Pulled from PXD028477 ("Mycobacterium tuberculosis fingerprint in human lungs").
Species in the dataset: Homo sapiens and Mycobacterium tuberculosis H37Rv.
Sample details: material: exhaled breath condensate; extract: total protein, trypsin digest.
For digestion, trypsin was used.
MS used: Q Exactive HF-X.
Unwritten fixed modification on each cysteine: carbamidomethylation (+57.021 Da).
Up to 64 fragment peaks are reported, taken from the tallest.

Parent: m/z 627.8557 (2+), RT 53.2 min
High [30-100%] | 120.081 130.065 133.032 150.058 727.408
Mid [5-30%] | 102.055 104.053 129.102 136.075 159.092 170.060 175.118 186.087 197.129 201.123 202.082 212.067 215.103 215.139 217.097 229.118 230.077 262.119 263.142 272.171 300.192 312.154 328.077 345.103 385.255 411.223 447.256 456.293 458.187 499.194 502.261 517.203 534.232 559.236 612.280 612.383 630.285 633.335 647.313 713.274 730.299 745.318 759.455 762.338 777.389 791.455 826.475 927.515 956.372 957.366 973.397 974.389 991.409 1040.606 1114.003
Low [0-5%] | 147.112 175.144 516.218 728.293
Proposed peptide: VDLTVDGVALPR
Chance of being right: 99%
Elemental formula: C55H95N15O18
Monoisotopic mass: 1253.6980 Da
Error: -0.9 ppm
Cleavages seen: 9 of 11
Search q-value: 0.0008
Protein's organism: Mycobacterium tuberculosis
Precursor neutral mass: 1253.697 Da
Residues the ladder does not order: V1-D2, G7-V8
Assignments: y7 727.408; y8 826.475; y6 612.383; y9 927.515; b2 215.103; b4-H2O 411.223; a3 300.192; y4 456.293; y2 272.171; y3 385.255; y1 175.118; y10 1040.606